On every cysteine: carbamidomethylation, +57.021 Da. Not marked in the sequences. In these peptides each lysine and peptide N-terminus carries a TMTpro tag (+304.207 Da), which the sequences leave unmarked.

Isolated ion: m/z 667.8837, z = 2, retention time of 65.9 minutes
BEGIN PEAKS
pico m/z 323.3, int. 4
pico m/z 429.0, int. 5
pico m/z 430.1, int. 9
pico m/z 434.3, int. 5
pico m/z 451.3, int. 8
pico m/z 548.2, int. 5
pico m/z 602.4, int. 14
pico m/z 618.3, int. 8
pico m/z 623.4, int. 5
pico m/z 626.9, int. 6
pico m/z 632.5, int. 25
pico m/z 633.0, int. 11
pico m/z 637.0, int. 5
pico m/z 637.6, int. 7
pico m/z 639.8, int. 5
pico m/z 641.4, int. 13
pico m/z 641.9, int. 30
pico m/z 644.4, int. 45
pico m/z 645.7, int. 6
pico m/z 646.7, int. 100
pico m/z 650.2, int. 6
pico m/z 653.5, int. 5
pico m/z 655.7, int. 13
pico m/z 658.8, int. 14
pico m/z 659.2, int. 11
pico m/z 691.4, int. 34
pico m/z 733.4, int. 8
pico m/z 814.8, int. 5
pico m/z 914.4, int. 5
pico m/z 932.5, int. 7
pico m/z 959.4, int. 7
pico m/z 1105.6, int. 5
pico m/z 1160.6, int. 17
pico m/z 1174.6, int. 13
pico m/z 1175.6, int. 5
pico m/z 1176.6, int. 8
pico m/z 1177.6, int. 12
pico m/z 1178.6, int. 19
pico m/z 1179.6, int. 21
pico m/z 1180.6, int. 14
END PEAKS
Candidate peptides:
1) ALSDAGLIDR | 0.90
PTMs: only the fixed ones; Elemental formula: C51[13C]7H100N14[15N]2O19; Calculated monoisotopic mass: 1333.7526 Da; Intensity explained: 24%; Bonds covered: 4 of 9; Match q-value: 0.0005; Precursor neutral mass: 1333.753 Da; Residues the ladder does not order: L2-D4, A5-L7, I8-D9
Peak identities: 644.4 y6, 658.8 p-H2O++, 691.4 b4, 914.4 b7-H2O, 932.5 b7, 959.4 y9, 1160.6 b9

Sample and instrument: Material from Streptomyces formicae was analysed. Conditions of this sample: material: whole-cell biomass; medium: SFM agar; time: 5 days growth. Proteolysis: trypsin. Mass spectrometer Orbitrap Eclipse, fragmentation CID. Fragment masses are of low resolution, good to about 0.5 m/z.